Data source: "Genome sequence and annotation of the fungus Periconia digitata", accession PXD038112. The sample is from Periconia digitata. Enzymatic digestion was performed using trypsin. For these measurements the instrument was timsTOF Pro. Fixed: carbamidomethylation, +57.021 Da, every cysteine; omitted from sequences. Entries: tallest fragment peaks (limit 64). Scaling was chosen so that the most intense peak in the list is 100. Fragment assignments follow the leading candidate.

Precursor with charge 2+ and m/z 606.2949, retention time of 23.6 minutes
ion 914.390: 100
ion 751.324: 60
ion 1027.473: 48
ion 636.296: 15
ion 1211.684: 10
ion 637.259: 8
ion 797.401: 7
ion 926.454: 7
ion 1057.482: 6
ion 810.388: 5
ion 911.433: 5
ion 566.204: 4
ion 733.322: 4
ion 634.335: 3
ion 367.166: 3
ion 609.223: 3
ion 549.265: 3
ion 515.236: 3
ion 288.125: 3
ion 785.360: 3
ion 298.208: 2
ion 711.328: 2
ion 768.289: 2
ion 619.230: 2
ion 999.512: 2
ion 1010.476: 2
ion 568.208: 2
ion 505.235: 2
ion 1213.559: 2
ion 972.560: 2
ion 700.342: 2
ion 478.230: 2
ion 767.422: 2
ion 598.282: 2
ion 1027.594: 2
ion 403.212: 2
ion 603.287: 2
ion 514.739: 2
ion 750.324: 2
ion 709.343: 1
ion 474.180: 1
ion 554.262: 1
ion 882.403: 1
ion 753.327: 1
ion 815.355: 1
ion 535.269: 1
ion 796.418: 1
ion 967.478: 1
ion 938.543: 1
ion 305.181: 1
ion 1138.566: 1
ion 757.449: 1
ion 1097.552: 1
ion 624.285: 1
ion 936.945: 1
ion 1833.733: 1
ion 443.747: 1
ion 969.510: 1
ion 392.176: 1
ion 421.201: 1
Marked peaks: 478.230 y4, 549.265 y5, 636.296 y6, 751.324 y7, 914.390 y8, 1027.473 y9, 298.208 b3, 733.322 y7-H2O, 367.166 y7-H2O++, 505.235 y9-H2O++, 392.176 internal-IYD
Best hit: ALIYDSAEAMK (very strong, 99%)
Modified residues: none | Molecular formula: C53H86N12O18S | Monoisotopic mass: 1210.5904 Da | Explained intensity: 66% | Bonds covered: 6 of 10 | Protein match: 40S ribosomal protein S24 (PDIGIT_LOCUS7551, A0A9W4XN15) | Residues: 74-84 | Protein's organism: Periconia digitata | Measured neutral mass: 1210.575 Da